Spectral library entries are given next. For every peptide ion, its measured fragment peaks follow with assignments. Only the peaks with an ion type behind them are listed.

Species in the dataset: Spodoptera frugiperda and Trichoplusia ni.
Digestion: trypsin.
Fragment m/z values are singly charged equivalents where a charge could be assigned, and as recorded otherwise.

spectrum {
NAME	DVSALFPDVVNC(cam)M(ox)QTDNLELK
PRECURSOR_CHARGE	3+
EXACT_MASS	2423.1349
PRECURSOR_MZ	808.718
"mass","Rel. Int.","annotation"
"120.08","258","imm F"
"129.10","50","y1-H2O"
"130.09","60","y1-NH3"
"147.11","258","y1"
"187.11","1000","a2"
"213.09","503","internal PD"
"215.10","634","b2"
"260.20","312","y2"
"272.16","335","internal SAL"
"284.12","487","b3-H2O"
"302.14","272","b3"
"312.15","662","internal PDV"
"355.16","811","b4-H2O"
"360.15","101","internal FPD"
"371.23","103","y3-H2O"
"373.17","471","b4"
"389.24","97","y3"
"411.22","285","internal PDVV"
"468.24","89","b5-H2O"
"525.27","91","internal PDVVN"
"616.37","212","y5"
"731.39","226","y6"
"832.44","291","y7"
"943.48","101","y8-NH3"
"944.46","79","b9"
"960.50","221","y8"
"1043.55","80","b10"
"1107.54","116","y9"
"1203.58","78","y10-CH4SO"
"1267.57","223","y10"
"1317.61","468","b12"
"1381.61","528","y11"
"1416.67","100","y12-CH4SO"
"1791.82","395","y15"
}
P(correct): 0.99

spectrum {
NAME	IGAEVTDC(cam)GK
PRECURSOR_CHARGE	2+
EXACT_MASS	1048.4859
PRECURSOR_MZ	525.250
"mass","Rel. Int.","annotation"
"129.07","16","internal GA"
"129.10","10","y1-H2O"
"143.12","38","a2"
"171.11","287","b2"
"173.09","36","internal AE-CO"
"201.09","77","internal AE"
"201.12","10","internal VT"
"204.14","11","y2"
"242.15","90","b3"
"258.11","66","internal GAE"
"343.20","40","a4"
"357.18","53","internal GAEV"
"364.17","183","y3"
"371.19","64","b4"
"479.19","127","y4"
"562.23","12","y5-H2O"
"580.24","404","y5"
"661.30","14","y6-H2O"
"679.31","408","y6"
"790.33","55","y7-H2O"
"808.35","251","y7"
"879.39","254","y8"
"918.40","41","y9-H2O"
"936.41","1000","y9"
}
P(correct): 0.99